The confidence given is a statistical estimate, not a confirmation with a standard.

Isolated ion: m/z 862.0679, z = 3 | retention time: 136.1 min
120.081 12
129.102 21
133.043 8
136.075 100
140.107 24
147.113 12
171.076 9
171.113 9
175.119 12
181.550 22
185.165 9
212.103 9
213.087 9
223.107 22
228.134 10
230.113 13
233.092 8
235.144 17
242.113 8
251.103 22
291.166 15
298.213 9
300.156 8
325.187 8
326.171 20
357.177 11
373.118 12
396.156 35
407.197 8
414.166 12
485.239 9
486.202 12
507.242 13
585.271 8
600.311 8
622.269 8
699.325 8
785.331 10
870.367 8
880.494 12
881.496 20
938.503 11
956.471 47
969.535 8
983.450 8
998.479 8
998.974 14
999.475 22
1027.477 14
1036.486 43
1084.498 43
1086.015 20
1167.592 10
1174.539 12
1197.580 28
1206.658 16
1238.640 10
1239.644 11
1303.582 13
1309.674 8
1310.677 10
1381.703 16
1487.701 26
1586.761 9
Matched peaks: y1 = 147.113, y3 = 291.166, y5 = 507.242, y6 = 622.269, y7 = 785.331, y9 = 1027.477, y10 = 1174.539, y11 = 1303.582, y12 = 1487.701, y13 = 1586.761, y16++ = 956.471, y17++ = 1036.486, y18++ = 1086.015, b2 = 251.103, b3 = 414.166, y1-H2O = 129.102, b2-H2O = 233.092, b3-H2O = 396.156, a2 = 223.107, internal PD = 213.087, internal PDL = 326.171, internal C(+57.02)PD = 373.118, internal C(+57.02)PDL = 486.202, imm(F) = 120.081, imm(C(cam)) = 133.043, imm(Y) = 136.075
Sequence: YSYVC(+57.02)PDLVK(+56.03)EFNKYDTDGSK
Match probability: 0.90
Other possibilities: none
Molecular formula: C116H170N26O39S
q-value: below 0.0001
Taxon: Homo sapiens
Neutral mass: 2583.182 Da

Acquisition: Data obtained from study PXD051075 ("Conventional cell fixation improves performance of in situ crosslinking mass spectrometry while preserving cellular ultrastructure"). Species listed for the study: Escherichia coli and Homo sapiens. Sample conditions: strain: A549; material: cells; treatment: no fixation; dose: 1 mM labeling reagent; time: 30 min labeling; medium: Ham's F-12K with 10% FBS. Proteins were proteolysed with trypsin. Run on Orbitrap Eclipse, fragmented with HCD.